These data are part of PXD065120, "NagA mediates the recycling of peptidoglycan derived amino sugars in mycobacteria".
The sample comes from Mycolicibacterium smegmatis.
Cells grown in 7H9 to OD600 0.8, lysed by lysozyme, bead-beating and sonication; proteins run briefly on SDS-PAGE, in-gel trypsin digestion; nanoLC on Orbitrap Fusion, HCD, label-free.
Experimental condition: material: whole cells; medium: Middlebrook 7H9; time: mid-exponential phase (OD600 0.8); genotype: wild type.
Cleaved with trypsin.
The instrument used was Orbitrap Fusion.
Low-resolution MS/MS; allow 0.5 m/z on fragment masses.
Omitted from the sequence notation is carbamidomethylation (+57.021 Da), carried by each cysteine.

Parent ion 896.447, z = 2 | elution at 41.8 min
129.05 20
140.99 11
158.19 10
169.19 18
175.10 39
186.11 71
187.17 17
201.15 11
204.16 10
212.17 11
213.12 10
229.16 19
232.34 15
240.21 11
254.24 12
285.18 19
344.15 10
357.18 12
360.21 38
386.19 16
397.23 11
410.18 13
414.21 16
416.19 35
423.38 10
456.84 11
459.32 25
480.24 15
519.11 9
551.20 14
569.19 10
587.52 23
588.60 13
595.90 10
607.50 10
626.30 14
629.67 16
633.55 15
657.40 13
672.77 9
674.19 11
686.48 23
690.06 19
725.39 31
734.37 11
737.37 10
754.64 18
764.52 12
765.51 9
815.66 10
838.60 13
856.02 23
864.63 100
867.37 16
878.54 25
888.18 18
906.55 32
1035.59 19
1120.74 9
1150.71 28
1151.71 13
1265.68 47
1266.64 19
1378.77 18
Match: GQVELDDEGYVKVQGR
Assignment confidence: very strong
Molecular formula: C76H122N22O28
Monoisotopic mass: 1790.8799 Da
Matched intensity: 45%
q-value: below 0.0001
Protein match: Thioredoxin reductase (trxB, I7FW12)
Protein positions: 251-266
Protein's organism: Mycolicibacterium smegmatis
Residues the ladder does not order: G1-Q2, G9-Y10, Q14-G15
Annotated peaks:
a2 or y1-NH3 158.19
b2-NH3 169.19
y1 175.10
b2 186.11
b3 285.18
y3 360.21
a4 386.19
b4-NH3 397.23
b4 414.21
y4 459.32
y5 587.52
y11(2+) 633.55
y6 686.48
y12(2+) 690.06
y13(2+) 754.64
y8 906.55
y9 1035.59
y10 1150.71
y10 iso1 1151.71
y11 1265.68
y11 iso1 1266.64
y12 1378.77